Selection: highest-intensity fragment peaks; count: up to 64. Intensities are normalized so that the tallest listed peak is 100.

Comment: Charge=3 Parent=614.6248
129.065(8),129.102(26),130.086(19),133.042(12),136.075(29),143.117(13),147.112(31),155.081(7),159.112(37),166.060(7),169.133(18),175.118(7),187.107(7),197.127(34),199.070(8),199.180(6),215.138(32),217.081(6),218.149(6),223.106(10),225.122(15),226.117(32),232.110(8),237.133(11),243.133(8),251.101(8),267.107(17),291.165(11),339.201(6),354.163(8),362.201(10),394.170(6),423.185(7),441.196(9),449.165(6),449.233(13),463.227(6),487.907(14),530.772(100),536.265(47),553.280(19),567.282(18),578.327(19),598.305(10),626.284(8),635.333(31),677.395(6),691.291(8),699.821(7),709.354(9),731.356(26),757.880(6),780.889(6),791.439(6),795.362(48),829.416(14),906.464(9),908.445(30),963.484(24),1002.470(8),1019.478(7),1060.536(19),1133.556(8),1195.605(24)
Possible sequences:
#1 EIESYSPQLC(cam)VSSAGSK | 0.99
Modified residues: carbamidomethylation on C10
Molecular formula: C77H124N20O30S
Theoretical neutral mass: 1840.8513 Da
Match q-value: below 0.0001
Protein: Envoplakin a (evpla, A0A671YGU6)
Protein's organism: Sparus aurata
Order not shown by the fragments: E1-I2, E3-S6, P7-Q8, G15-S16
Ions assigned: 147.112 [y1 +K], 291.165 [y3 +GS], 362.201 [y4 +A], 449.233 [y5 +S], 225.122 [y5²⁺], 536.265 [y6 +S], 635.333 [y7 +V], 795.362 [y8 +C(cam)], 908.445 [y9 +L], 1133.556 [y11 +PQ], 567.282 [y11²⁺], 243.133 [b2 +EI], 129.102 [y1-H2O], 130.086 [y1-NH3], 1019.478 [y10-NH3], 354.163 [b3-H2O], 441.196 [b4-H2O], 691.291 [b6-H2O], 215.138 [a2], 339.201 [internal PQL], 133.042 [immonium C(cam)], 136.075 [immonium Y]

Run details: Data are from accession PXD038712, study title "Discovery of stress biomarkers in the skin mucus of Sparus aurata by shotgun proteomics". This one is from Sparus aurata. Sample details: material: skin mucus; treatment: hypoxia. Protease used: trypsin. The mass spectrometer was Q Exactive.